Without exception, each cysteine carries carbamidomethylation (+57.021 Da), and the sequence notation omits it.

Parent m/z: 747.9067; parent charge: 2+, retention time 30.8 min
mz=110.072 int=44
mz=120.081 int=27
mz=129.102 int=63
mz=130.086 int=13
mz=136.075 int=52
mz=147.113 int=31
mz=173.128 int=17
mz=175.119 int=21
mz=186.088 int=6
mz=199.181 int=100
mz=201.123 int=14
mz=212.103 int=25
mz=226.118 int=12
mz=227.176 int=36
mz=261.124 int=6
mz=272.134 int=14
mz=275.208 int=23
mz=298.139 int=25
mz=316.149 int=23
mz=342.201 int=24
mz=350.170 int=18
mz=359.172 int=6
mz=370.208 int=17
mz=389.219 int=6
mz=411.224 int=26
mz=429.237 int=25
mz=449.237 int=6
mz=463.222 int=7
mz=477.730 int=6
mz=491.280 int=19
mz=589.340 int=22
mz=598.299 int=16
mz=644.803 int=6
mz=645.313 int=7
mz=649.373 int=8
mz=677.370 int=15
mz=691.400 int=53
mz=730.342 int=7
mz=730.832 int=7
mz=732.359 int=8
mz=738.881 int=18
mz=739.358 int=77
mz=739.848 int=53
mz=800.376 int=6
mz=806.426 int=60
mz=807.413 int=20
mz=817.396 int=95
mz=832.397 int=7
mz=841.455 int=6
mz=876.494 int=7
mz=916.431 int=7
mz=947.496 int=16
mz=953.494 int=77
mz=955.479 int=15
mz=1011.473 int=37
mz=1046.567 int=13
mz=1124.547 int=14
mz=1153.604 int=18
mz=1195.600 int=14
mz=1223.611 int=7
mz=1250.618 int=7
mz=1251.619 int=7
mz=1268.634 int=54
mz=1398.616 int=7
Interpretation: IIDSLFN(+0.98)TVTDKK
Assignment confidence: very high, 99%
Modifications: deamidation on N7
Intensity explained: 48%
Backbone bonds with an ion: 9 of 12
From protein: UDP-glucose 6-dehydrogenase (UGDH, O60701)
Residues: 318-330
Taxon: Homo sapiens
Residues whose order the peaks leave open: T8-V9, T10-D11
Identified fragments: 199.181 a2 | 953.494 y8 | 129.102 y1-H2O | 806.426 y7 | 1268.634 y11 | 691.400 y6 | 227.176 b2 | 147.113 y1 | 120.081 immonium F | 411.224 b4-H2O | 429.237 b4 | 298.139 internal-IDS-H2O | 342.201 b3 | 275.208 y2 | 316.149 internal-IDS | 491.280 y4 | 1153.604 y10 | 130.086 y1-NH3 | 1251.619 y11-NH3 | 463.222 internal-DSLF | 1250.618 y11-H2O

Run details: The sample comes from Homo sapiens. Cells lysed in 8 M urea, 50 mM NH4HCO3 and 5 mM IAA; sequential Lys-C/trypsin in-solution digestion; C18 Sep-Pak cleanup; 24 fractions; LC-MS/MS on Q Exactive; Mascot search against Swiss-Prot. Recorded for this sample: run type: fraction series; strain: Hep3B; material: cells; health: hepatocellular carcinoma; method: Q Exactive, data-dependent LC-MS/MS; fraction: fraction 12. The experiment used HCD for fragmentation.